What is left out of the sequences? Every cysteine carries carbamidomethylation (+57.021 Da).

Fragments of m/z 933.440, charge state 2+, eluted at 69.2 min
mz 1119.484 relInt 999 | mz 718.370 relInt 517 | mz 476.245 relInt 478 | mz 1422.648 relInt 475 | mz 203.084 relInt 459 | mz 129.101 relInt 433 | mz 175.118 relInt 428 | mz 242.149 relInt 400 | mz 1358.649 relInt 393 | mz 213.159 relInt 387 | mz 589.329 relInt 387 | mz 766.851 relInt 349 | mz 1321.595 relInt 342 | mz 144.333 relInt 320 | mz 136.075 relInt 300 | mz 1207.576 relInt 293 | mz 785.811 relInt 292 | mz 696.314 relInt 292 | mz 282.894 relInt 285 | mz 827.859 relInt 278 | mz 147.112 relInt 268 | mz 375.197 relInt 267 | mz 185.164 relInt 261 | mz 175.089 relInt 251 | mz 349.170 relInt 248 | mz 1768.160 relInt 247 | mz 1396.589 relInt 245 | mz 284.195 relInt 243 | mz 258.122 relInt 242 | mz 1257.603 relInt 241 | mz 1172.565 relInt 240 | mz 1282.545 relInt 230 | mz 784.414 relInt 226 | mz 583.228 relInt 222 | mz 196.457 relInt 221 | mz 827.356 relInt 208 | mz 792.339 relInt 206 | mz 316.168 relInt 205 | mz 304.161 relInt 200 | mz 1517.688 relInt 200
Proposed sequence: AMLQTDQM(+15.99)NVELTAER (confidence 99%)
PTMs: oxidation on M8
Elemental formula: C75H128N22O29S2
Backbone bonds with an ion: 10 of 15
Protein match: Myosin-9 (MYH9, A0A671YF98)
Position in protein: 1759-1774
Organism: Sparus aurata
Precursor neutral mass: 1864.865 Da
Residues the ladder does not order: A1-M2, D6-V10
Fragment matches: y6 = 718.370; y4 = 476.245; y12 = 1422.648; b2 = 203.084; y1 = 175.118; y12-CH4SO = 1358.649; y5 = 589.329; y13-H2O++ = 766.851; y11 = 1321.595; y3 = 375.197; a2 = 175.089; y11-CH4SO = 1257.603; b3 = 316.168; y2 = 304.161

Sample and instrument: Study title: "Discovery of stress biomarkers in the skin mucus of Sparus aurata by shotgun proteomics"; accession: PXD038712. Origin (species): Sparus aurata. Skin mucus diluted, solubilised with DTT/EDTA buffer, cleaned up with a 2D clean-up kit, SP3 preparation, trypsin/LysC digestion; nanoLC C18 (50 cm) on Q Exactive, positive DDA top-10 HCD. Recorded for this sample: material: skin mucus; treatment: hypoxia. Digest: trypsin. Instrument | Q Exactive.